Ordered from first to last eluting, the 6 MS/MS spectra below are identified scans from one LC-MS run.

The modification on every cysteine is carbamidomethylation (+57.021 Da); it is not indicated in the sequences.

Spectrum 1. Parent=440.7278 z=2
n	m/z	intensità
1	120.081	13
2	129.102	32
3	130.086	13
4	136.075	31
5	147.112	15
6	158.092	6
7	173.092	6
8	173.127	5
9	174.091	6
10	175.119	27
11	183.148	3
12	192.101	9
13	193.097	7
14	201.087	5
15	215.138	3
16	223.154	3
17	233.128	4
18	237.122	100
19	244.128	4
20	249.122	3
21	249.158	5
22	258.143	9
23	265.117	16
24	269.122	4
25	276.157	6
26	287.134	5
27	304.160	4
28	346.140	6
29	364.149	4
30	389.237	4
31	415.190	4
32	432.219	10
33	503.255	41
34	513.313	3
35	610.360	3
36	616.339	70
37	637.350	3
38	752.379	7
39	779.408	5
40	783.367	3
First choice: TYLAQER
Estimated confidence: almost certain, 99%
Mods: none | Mass error: -4.5 ppm | Protein's organism: Mus musculus
Assignments: 237.122: a(2), 616.339: y(5), 503.255: y(4), 136.075: imm Y, 175.119: y(1), 265.117: b(2), 432.219: y(3), 158.092: y(1)-NH3, 779.408: y(6), 287.134: y(2)-NH3, 415.190: y(3)-NH3, 304.160: y(2)

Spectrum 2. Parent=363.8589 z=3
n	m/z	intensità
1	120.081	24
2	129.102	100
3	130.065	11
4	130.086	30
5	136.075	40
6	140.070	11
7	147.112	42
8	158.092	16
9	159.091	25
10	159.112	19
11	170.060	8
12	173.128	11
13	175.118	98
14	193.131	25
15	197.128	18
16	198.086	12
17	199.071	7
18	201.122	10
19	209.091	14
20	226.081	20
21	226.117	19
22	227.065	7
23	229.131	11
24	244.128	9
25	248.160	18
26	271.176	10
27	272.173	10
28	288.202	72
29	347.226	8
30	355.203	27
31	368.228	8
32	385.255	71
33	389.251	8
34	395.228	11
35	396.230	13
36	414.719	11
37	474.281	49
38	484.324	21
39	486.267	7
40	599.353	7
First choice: DKEDKWIR
Estimated confidence: highly likely, 95%
Mods: none | Mass error: -6.0 ppm | Protein's organism: Mus musculus
Assignments: 175.118: y(1), 288.202: y(2), 474.281: y(3), 159.091: imm W, 226.117: b(2)-H2O, 158.092: y(1)-NH3, 414.719: y(6)-H2O²⁺, 229.131: y(3)-NH3²⁺, 271.176: y(2)-NH3, 244.128: b(2)

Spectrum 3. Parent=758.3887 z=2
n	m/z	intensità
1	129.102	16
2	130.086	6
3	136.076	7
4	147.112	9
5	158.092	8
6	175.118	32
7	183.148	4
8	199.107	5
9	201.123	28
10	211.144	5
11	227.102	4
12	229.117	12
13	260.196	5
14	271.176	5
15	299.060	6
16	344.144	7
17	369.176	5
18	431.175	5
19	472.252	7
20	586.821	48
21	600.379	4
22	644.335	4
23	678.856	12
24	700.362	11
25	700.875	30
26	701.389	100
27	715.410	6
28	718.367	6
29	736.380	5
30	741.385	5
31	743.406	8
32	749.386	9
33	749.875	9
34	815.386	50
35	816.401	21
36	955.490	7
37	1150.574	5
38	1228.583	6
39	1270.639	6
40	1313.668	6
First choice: DIDSLRDPSTQLR
Estimated confidence: almost certain, 99%
Mods: none | Mass error: -4.0 ppm | Protein's organism: Mus musculus
Assignments: 701.389: y(6), 815.386: b(7), 586.821: y(10)²⁺, 175.118: y(1), 700.875: y(12)²⁺, 201.123: a(2), 229.117: b(2), 700.362: b(6), 749.875: precursor-NH3²⁺, 749.386: precursor-H2O²⁺, 158.092: y(1)-NH3, 344.144: b(3), 955.490: y(8)-NH3, 472.252: internal DSLR, 1228.583: b(11), 1270.639: y(11)-NH3, 271.176: y(2)-NH3, 431.175: b(4), 644.335: y(11)²⁺

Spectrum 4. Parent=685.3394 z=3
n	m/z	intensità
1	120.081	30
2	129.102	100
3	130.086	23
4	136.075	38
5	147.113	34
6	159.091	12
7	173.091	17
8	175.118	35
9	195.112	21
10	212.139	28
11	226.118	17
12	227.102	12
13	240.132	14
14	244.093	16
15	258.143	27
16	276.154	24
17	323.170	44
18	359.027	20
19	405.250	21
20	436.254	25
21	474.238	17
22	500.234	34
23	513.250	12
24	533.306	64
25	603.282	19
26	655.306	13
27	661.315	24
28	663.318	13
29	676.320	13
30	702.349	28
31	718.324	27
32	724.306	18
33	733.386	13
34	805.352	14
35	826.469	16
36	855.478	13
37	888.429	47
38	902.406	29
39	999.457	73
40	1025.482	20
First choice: EAPPPLQPPQPPSPTEDEK
Estimated confidence: highly likely, 90%
Mods: none | Mass error: -2.0 ppm | Protein's organism: Mus musculus
Assignments: 129.102: y(1)-H2O, 999.457: y(9), 533.306: internal PPPLQ, 323.170: internal QPP, 147.113: y(1), 500.234: y(9)²⁺, 902.406: y(8), 718.324: y(6), 258.143: y(2)-H2O, 436.254: internal PPLQ, 661.315: y(12)²⁺, 276.154: y(2), 130.086: y(1)-NH3, 405.250: internal PPPL, 173.091: a(2), 474.238: b(5)-H2O, 805.352: y(7), 733.386: b(7)

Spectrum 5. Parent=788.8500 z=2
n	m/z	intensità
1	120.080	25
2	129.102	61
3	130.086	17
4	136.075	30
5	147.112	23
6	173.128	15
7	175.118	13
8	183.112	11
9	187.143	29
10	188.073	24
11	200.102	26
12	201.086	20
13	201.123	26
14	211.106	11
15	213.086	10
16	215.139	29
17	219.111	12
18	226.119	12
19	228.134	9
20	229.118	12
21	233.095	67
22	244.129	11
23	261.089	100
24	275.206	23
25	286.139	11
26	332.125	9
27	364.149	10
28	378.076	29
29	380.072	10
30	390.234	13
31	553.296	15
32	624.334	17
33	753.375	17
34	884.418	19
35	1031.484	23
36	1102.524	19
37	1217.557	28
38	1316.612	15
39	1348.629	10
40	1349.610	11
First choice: MEVDAFMEAYDKK
Estimated confidence: almost certain, 99%
Mods: none | Mass error: -6.0 ppm | Protein's organism: Mus musculus
Assignments: 261.089: b(2), 233.095: a(2), 129.102: y(1)-H2O, 136.075: imm Y, 1217.557: y(10), 201.123: internal EV-CO, 120.080: imm F, 275.206: y(2), 147.112: y(1), 1031.484: y(8), 201.086: internal EA, 1102.524: y(9), 884.418: y(7), 624.334: y(5), 753.375: y(6), 130.086: y(1)-NH3, 553.296: y(4), 1316.612: y(11), 390.234: y(3), 229.118: internal EV, 219.111: internal AF, 286.139: internal VDA, 211.106: internal EV-H2O, 244.129: internal DK, 364.149: internal EAY, 332.125: internal MEA

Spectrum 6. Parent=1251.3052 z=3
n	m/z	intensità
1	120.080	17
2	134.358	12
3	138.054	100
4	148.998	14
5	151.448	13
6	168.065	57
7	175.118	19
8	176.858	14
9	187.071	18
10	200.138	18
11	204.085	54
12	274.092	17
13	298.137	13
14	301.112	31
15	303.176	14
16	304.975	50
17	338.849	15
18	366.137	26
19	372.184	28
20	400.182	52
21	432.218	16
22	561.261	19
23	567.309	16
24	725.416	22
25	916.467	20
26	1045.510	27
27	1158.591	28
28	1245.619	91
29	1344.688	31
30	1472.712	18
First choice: GENVVLLGEIDLEKESDTPLQQVSIEEILEEQR
Estimated confidence: highly likely, 90%
Mods: none | Mass error: -3.0 ppm | Protein's organism: Mus musculus
Assignments: 1245.619: y(10), 400.182: b(4), 1344.688: y(11), 301.112: b(3), 1158.591: y(9), 372.184: a(4), 1045.510: y(8), 725.416: b(7), 916.467: y(7), 561.261: y(4), 175.118: y(1), 187.071: b(2), 432.218: y(3), 303.176: y(2)

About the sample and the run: The specimen is from Mus musculus. Sample details: material: male germ cells; fraction: fraction 1. Protease for the digest: trypsin. Note that the data were acquired on Q Exactive HF with HCD fragmentation.